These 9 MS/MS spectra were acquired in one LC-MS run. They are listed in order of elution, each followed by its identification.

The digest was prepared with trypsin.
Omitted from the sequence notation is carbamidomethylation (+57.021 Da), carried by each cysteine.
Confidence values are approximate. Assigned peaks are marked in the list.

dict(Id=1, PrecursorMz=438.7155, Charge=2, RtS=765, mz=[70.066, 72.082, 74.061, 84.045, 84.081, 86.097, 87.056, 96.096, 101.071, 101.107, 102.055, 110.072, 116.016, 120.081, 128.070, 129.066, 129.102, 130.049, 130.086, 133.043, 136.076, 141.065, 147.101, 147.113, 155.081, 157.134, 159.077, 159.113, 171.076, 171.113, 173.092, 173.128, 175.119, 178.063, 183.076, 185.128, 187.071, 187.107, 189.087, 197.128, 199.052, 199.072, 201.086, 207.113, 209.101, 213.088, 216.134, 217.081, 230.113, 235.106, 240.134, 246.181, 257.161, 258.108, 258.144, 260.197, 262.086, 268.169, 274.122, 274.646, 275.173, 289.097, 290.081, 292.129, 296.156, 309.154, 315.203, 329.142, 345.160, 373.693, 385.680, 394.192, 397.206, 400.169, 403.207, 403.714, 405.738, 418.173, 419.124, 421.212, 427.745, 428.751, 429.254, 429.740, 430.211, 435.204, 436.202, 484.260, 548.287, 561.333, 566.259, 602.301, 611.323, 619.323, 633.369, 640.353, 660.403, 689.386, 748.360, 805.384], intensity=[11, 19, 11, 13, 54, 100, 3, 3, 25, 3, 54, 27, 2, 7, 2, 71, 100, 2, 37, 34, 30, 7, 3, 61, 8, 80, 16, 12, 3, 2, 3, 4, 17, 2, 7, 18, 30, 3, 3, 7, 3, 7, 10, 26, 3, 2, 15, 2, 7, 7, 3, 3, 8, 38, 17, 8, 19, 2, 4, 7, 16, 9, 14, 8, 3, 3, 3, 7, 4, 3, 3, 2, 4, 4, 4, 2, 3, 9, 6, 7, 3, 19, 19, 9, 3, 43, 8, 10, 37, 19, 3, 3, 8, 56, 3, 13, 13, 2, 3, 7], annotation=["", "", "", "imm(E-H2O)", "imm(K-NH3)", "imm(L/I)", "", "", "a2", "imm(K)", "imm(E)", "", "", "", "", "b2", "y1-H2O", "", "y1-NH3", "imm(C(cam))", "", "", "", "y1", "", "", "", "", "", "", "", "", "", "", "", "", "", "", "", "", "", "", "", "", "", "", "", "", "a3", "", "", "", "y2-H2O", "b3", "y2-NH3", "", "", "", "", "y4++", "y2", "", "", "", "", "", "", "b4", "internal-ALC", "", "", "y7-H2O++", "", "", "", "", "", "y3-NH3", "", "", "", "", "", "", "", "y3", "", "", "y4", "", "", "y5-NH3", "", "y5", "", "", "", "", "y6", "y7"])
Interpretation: AGEALCQK
ID confidence: 99%
Modified residues: only the fixed ones
Chemical formula: C35H61N11O13S
Bonds covered: 7 of 7

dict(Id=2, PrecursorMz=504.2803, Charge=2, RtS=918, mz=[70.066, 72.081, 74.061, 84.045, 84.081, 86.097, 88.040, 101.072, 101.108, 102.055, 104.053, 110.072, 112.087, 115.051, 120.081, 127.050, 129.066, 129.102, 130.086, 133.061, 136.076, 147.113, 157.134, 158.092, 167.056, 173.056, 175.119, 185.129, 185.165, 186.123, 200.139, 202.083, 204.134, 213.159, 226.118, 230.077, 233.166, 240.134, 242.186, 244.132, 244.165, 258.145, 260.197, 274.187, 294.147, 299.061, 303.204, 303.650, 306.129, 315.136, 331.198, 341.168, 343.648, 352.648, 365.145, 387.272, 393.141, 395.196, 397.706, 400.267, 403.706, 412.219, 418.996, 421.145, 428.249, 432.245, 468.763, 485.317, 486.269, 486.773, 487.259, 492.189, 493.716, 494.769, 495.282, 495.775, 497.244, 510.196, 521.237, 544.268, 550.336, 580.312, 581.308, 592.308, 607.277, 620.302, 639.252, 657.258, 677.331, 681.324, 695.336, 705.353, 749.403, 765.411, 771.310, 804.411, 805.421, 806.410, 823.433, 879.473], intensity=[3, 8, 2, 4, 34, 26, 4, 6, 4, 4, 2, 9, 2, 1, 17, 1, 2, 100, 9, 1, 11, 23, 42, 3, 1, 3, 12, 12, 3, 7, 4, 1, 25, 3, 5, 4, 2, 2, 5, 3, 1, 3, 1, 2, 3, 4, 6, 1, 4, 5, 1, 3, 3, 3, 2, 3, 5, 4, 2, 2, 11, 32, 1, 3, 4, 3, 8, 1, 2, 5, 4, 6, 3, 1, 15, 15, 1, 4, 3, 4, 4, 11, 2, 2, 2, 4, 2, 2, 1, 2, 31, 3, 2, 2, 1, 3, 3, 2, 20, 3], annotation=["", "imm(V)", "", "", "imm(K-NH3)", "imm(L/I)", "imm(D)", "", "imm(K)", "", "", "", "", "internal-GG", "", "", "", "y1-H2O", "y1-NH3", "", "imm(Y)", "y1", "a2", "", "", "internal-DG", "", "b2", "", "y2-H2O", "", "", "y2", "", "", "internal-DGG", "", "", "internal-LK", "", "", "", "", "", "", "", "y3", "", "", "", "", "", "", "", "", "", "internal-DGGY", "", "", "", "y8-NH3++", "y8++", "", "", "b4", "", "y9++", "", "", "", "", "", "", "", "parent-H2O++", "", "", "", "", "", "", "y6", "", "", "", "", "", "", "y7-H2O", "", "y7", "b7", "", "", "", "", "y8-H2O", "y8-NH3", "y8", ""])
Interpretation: ALKDGGYVGK
ID confidence: 99%
Modified residues: none
Chemical formula: C45H74N12O14
Bonds covered: 7 of 9

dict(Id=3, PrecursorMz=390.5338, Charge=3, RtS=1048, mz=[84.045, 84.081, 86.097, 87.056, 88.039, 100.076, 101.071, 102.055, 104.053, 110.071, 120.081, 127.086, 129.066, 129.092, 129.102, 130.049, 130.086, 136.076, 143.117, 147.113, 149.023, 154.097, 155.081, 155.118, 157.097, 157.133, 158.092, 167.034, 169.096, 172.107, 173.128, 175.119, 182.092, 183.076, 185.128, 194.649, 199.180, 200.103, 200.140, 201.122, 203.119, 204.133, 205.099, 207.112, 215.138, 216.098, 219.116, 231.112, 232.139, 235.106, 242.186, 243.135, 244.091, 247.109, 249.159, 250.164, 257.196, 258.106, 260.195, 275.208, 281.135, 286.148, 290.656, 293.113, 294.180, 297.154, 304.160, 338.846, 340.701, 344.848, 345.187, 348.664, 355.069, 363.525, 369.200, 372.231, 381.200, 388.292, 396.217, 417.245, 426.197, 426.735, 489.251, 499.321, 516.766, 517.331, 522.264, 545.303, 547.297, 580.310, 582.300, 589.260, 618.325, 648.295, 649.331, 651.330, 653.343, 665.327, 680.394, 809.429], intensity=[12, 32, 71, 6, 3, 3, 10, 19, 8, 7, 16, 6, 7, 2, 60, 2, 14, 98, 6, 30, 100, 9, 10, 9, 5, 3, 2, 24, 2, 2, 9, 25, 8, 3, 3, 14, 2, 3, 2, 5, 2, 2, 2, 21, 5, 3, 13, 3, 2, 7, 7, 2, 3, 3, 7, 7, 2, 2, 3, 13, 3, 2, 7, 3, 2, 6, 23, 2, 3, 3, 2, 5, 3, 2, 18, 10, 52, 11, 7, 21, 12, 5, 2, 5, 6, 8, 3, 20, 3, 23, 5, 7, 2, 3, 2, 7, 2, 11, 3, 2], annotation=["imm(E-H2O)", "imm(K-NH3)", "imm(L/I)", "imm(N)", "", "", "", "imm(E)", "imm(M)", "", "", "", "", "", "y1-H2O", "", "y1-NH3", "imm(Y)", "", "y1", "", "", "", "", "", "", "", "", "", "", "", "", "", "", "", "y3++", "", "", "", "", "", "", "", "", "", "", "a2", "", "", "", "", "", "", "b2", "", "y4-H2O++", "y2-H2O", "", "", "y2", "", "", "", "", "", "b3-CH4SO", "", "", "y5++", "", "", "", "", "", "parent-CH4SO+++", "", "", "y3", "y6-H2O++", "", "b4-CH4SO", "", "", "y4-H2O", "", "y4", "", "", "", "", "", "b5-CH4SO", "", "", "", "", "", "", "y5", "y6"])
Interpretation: M(ox)VNEYEIKK
ID confidence: 99%
Modified residues: oxidation on M1
Chemical formula: C51H84N12O17S
Bonds covered: 7 of 8

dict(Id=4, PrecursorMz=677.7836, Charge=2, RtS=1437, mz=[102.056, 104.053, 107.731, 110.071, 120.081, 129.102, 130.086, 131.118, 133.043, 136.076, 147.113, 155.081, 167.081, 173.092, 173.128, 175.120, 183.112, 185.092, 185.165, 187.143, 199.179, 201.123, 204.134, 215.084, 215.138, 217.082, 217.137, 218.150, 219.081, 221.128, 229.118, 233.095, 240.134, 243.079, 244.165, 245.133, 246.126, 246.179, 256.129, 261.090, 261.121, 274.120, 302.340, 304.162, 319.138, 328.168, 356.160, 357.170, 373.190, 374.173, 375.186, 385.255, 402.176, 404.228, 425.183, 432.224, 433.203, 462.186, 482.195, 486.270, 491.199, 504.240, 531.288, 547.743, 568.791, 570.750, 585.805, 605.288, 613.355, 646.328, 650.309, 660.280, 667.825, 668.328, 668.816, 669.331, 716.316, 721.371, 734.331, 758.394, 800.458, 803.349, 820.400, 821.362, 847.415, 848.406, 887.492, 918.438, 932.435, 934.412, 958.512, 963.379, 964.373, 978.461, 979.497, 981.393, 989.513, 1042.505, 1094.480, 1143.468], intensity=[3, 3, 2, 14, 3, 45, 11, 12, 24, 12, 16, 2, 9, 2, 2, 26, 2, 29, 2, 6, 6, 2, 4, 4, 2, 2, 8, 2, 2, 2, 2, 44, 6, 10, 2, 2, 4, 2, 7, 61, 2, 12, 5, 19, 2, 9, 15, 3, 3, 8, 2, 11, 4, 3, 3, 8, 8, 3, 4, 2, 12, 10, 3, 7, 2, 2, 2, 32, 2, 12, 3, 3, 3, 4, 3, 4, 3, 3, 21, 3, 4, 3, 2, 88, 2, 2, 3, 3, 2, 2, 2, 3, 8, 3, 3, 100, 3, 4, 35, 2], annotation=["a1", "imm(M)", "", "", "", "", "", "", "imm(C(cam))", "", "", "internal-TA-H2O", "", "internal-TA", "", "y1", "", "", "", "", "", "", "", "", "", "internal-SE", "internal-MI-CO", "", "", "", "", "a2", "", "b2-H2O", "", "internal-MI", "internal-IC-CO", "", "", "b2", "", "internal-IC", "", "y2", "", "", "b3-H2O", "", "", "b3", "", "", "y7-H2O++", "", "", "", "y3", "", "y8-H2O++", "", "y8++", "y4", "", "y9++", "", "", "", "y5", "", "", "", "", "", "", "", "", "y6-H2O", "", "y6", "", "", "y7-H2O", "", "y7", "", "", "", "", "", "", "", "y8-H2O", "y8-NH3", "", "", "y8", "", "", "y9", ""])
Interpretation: EMICSETAEER
ID confidence: 99%
Modified residues: only the fixed ones
Chemical formula: C52H87N15O23S2
Bonds covered: 9 of 10

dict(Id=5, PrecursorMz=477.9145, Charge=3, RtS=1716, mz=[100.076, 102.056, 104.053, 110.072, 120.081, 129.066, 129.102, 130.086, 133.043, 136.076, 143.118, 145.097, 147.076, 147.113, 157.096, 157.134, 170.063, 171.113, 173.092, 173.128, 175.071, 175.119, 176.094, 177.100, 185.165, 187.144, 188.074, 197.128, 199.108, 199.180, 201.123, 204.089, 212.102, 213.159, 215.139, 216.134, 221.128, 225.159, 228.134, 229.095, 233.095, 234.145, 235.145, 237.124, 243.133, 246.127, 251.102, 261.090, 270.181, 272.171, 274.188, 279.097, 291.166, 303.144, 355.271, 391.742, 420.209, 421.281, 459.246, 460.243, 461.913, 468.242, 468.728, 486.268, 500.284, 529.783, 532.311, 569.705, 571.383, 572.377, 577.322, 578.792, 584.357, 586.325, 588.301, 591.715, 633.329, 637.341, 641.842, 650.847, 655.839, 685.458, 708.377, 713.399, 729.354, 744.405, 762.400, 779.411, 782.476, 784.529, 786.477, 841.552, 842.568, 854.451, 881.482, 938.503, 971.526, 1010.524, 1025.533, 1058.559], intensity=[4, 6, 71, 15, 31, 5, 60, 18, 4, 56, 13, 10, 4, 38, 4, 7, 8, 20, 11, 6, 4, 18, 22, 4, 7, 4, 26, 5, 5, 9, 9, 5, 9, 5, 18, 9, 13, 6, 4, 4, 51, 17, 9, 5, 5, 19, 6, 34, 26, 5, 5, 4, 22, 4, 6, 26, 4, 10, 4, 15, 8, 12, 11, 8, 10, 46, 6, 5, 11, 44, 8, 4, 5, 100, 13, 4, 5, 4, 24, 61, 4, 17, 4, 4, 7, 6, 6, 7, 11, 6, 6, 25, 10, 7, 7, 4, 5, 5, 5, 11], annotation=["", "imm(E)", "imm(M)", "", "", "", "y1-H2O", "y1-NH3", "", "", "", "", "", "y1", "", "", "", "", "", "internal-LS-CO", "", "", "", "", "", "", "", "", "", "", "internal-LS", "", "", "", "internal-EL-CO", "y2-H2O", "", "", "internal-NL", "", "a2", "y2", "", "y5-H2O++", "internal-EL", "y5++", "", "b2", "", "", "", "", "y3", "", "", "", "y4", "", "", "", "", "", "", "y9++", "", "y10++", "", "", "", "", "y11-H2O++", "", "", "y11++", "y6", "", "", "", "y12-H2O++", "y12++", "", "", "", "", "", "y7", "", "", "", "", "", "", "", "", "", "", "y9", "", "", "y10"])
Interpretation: MELSNLRPAEGSK
ID confidence: 99%
Modified residues: none
Chemical formula: C59H102N18O21S
Bonds covered: 11 of 12

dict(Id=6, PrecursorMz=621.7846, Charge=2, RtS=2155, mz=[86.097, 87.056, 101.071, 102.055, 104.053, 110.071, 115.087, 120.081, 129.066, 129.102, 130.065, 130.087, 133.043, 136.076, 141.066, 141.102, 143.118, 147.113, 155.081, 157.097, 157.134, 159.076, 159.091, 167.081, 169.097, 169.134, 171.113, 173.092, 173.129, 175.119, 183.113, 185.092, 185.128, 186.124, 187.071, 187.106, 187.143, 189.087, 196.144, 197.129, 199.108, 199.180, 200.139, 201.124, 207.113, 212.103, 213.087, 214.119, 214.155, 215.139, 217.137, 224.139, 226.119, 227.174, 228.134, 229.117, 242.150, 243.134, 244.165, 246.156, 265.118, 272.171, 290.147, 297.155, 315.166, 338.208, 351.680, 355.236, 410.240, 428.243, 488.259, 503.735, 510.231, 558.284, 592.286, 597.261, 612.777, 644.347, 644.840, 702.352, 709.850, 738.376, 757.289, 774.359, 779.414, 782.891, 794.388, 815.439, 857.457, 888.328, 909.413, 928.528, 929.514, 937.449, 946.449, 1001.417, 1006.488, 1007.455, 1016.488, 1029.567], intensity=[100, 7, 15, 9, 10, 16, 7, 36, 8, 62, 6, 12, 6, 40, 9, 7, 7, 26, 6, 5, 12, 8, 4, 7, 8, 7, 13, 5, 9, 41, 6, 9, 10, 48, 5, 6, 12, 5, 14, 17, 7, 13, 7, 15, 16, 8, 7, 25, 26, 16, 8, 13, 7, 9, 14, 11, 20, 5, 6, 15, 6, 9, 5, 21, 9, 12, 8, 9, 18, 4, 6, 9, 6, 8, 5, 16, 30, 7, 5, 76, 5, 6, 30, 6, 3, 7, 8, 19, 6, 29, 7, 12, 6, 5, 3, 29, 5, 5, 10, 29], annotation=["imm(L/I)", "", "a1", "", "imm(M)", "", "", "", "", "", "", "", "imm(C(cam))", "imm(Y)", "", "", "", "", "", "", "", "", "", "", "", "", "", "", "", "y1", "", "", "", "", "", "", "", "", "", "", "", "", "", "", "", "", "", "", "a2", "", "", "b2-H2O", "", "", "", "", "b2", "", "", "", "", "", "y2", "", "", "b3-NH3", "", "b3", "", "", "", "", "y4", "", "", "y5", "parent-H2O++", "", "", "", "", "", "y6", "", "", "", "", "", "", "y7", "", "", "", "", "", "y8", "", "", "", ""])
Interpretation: QLLMCSGYDR
ID confidence: 99%
Modified residues: only the fixed ones
Chemical formula: C51H83N15O17S2
Bonds covered: 7 of 9

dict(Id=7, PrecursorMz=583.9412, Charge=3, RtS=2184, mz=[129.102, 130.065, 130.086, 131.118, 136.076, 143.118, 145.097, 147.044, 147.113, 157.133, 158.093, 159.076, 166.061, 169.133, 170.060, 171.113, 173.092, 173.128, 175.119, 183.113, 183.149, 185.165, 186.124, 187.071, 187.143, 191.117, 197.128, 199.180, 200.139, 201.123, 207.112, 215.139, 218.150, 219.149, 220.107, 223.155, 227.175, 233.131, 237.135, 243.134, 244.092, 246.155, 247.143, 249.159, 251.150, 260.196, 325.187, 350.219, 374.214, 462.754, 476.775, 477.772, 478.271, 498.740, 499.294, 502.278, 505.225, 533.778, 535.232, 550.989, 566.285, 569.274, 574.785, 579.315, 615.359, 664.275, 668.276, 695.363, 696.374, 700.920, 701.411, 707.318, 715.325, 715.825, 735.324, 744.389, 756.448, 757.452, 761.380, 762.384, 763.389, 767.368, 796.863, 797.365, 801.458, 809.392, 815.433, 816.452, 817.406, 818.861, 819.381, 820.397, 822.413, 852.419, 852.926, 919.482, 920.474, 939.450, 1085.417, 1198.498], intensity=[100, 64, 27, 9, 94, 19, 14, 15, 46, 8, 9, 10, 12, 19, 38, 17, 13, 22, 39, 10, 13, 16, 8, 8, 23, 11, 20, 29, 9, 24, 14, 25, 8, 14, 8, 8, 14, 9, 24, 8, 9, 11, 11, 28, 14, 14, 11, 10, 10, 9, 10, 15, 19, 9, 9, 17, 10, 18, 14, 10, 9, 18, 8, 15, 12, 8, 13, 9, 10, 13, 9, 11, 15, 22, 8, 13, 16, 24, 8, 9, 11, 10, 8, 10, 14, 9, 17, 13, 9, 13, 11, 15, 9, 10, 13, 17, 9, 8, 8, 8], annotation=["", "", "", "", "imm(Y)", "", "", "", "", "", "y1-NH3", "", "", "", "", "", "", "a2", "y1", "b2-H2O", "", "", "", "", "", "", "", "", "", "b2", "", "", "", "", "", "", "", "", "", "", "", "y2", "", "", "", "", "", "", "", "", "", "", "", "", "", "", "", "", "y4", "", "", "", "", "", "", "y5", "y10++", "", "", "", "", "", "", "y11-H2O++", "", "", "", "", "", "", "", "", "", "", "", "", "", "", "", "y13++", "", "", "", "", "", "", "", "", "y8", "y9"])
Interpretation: LSTIHIEEYECEAR
ID confidence: 99%
Modified residues: only the fixed ones
Chemical formula: C74H116N20O27S
Bonds covered: 9 of 13

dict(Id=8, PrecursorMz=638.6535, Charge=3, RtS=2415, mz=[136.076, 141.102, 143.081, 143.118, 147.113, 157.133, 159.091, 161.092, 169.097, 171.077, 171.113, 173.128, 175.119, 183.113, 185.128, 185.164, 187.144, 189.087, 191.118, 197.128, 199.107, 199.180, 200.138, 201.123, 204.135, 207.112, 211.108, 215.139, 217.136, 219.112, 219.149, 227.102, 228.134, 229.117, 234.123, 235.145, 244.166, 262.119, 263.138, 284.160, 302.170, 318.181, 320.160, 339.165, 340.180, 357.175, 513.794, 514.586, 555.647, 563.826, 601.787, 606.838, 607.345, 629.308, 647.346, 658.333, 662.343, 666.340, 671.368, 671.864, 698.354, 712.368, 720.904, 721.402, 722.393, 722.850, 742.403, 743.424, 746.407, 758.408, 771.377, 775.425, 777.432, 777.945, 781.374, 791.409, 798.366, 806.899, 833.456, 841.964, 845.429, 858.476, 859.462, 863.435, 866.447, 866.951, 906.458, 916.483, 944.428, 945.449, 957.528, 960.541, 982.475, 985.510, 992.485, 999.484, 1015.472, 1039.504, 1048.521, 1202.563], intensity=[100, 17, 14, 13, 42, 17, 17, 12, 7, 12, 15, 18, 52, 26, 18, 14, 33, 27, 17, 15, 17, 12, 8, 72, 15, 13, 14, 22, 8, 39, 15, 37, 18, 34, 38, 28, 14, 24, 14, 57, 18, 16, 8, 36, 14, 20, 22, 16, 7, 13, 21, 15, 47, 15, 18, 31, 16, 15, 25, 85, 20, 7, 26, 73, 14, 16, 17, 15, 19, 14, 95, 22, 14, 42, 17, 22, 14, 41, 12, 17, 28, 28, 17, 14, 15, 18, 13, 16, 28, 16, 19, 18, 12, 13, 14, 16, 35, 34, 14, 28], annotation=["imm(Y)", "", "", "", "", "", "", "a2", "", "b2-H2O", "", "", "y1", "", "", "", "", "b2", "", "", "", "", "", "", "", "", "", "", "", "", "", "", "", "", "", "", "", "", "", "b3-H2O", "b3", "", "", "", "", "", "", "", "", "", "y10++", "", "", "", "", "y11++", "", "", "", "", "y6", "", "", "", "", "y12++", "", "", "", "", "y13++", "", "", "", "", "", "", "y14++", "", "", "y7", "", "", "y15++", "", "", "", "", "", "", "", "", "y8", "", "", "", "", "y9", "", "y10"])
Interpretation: STIAPEIYGHFSEHLGR
ID confidence: 99%
Modified residues: none
Chemical formula: C86H128N24O26
Bonds covered: 11 of 16

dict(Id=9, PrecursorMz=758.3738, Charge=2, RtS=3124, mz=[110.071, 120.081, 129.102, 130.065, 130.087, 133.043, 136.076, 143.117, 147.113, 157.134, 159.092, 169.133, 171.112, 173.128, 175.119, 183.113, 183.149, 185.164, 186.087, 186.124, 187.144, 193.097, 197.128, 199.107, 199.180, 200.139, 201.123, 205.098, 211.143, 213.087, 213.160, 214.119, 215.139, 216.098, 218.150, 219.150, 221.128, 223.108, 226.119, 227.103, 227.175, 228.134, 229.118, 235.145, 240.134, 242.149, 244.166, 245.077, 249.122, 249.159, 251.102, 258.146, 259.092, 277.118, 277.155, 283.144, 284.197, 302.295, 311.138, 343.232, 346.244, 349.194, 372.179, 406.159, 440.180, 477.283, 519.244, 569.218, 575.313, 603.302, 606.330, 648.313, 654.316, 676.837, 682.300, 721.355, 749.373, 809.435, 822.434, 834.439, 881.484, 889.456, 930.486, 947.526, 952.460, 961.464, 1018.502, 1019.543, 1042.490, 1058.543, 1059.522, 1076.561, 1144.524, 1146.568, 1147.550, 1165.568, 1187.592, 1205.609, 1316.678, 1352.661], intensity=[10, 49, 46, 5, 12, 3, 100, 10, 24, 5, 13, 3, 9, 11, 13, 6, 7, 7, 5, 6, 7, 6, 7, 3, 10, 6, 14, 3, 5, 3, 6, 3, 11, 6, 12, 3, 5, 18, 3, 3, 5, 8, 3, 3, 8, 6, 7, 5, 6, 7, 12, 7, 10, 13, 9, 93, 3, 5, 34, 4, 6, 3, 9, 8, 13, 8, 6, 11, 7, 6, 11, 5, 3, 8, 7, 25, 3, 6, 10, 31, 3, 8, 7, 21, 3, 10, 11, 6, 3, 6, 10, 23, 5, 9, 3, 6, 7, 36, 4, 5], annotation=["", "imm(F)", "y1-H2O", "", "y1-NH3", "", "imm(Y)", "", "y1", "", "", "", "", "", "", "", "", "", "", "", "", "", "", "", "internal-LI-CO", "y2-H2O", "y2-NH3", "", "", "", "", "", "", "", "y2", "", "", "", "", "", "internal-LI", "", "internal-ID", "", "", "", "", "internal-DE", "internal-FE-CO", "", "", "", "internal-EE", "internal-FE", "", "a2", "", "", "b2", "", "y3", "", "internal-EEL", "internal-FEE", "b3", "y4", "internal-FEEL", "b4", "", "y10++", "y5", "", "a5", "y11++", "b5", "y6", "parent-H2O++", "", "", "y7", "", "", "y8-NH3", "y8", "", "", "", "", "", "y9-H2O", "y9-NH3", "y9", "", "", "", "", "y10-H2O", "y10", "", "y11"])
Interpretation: YFEELIDEMKAK
ID confidence: 99%
Modified residues: none
Chemical formula: C69H106N14O22S
Bonds covered: 11 of 11